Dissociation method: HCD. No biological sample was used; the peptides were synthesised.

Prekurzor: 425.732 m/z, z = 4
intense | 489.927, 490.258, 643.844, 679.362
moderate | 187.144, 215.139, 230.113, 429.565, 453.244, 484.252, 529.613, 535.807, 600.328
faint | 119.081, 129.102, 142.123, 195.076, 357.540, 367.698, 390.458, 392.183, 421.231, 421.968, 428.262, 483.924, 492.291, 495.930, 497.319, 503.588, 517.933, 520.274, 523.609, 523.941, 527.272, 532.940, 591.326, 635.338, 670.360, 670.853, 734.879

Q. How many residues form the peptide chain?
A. Peptide length = 15 residues.

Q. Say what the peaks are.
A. 679.362 (y12++), 643.844 (y11++), 535.807 (y9++), 453.244 (y12+++), 529.613 (y14+++), 187.144 (a2+), 600.328 (y10++), 230.113 (internal TQ), 429.565 (y11+++), 215.139 (b2+), 495.930 (y13+++), 734.879 (y13-NH3++), 428.262 (y7++), 492.291 (y8++), 421.231 (precursor-H2O++++), 357.540 (y9+++), 670.853 (y12-NH3++), 670.360 (y12-H2O++), 497.319 (y4+), 591.326 (y10-H2O++)

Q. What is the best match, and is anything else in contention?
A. {"LTQASESQTRTPKPR": "99%"}

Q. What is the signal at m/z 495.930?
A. The ion y13+++ gives the peak at m/z 495.930; it corresponds to the last 13 residues (QASESQTRTPKPR), charge 3+.

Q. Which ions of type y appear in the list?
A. y4, y7, y8, y9, y10, y11, y12, y13 and y14.

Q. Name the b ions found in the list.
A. b2.